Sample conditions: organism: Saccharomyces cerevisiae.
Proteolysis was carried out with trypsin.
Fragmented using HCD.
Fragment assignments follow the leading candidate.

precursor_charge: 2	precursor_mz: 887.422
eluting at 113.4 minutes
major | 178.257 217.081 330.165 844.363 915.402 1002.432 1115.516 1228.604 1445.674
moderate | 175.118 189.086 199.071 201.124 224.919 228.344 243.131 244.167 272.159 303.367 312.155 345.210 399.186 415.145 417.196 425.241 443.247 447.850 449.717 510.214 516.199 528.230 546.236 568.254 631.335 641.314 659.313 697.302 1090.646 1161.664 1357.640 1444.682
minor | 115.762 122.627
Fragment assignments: 175.118 -> y1; 568.254 -> y4; 697.302 -> y5; 844.363 -> y6; 915.402 -> y7; 1002.432 -> y8; 1115.516 -> y9; 1228.604 -> y10; 1357.640 -> y11; 1444.682 -> y12; 217.081 -> b2; 330.165 -> b3; 417.196 -> b4; 546.236 -> b5; 199.071 -> b2-H2O; 312.155 -> b3-H2O; 399.186 -> b4-H2O; 528.230 -> b5-H2O; 641.314 -> b6-H2O; 189.086 -> a2; 201.124 -> int. LS; 272.159 -> int. LSA; 443.247 -> int. LSEI; 1445.674 -> y12 iso1
Leading candidate: SELSEILSAFEFMDR
ID confidence: 99%
Next best: -
Modifications: none
Elemental formula: C78H120N18O27S
Calculated monoisotopic mass: 1772.8291 Da
Observed mass: 1772.829 Da